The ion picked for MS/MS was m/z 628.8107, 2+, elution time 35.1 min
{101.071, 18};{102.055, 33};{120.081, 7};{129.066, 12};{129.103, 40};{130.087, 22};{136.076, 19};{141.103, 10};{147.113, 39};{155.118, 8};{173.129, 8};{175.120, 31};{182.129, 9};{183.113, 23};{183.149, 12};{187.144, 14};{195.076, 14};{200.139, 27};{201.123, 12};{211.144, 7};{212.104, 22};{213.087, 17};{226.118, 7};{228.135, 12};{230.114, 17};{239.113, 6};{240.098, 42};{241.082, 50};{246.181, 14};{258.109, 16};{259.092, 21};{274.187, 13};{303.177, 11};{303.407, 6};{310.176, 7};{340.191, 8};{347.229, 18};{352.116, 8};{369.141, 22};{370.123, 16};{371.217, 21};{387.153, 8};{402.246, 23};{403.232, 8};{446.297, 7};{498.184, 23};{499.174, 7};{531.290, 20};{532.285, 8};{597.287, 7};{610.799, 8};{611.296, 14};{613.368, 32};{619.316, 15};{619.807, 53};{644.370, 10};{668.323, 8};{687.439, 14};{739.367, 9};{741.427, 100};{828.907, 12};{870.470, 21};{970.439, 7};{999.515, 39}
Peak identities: y1+ 175.120, y2+ 303.177, y3+ 402.246, y4+ 531.290, y5+ 644.370, y6+ 741.427, y6++ 371.217, y7+ 870.470, y8+ 999.515, b2+ 258.109, b3+ 387.153, b2-H2O+ 240.098, b2-NH3+ 241.082, b3-H2O+ 369.141, b3-NH3+ 370.123, b4-H2O+ 498.184, b4-NH3+ 499.174, a1+ 101.071, a2+ 230.114, precursor-H2O++ 619.807, int PL-CO 183.149, int VQ-CO 200.139, int PL 211.144, int VQ 228.135, int EE 259.092, immonium E 102.055
Sequences that fit:
  QEEEPLEVQR 99%
Modified residues: none | Precursor mass error: +1.9 ppm | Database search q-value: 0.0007

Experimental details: Peptides were produced with trypsin as the protease. Fragmented using HCD.